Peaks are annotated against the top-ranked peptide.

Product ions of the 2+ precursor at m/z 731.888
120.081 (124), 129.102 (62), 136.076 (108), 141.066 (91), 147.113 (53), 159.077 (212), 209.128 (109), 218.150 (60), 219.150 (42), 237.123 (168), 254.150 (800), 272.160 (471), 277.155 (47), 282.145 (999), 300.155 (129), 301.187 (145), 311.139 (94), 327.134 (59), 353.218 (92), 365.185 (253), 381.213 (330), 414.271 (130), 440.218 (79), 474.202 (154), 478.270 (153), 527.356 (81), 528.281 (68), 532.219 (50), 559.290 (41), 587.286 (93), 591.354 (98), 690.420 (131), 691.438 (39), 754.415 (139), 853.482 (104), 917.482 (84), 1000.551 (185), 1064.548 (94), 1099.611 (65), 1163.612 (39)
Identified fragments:
mz,ion
147.113,y1+
218.150,y2+
365.185,y3+
478.270,y4+
591.354,y5+
754.415,y6+
917.482,y7+
1064.548,y8+
1163.612,y9+
300.155,b2+
129.102,y1-H2O+
301.187,y3-CH4SO+
414.271,y4-CH4SO+
527.356,y5-CH4SO+
690.420,y6-CH4SO+
853.482,y7-CH4SO+
1000.551,y8-CH4SO+
1099.611,y9-CH4SO+
282.145,b2-H2O+
381.213,b3-H2O+
528.281,b4-H2O+
159.077,a1+
272.160,a2+
277.155,internal YL
311.139,internal FY
327.134,internal YY
440.218,internal YYL
474.202,internal FYY
587.286,internal FYYL
120.081,F immonium
136.076,Y immonium
Suggested sequence: E(+57.02)LVFYYLIM(+15.99)AK
Confidence: 65%
Other possibilities: something else, probability 35%
Neutral mass: 1461.761 Da

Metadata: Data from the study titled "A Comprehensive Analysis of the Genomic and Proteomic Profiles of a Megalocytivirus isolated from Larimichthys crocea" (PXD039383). Biological source: Megalocytivirus sp. Genome sequencing and label-free proteomics of a megalocytivirus strain isolated from large yellow croaker, aimed at cataloguing the viral proteins. One run analyses the supernatant of virus-infected MFF-1 cells and one analyses sucrose-gradient purified virions. Sample details: strain: FD201807; material: supernatant of virus-infected cells; genome: OQ475017. Proteolysis was carried out with trypsin. The peptide ions were fragmented by HCD; the mass spectrometer was Q Exactive HF.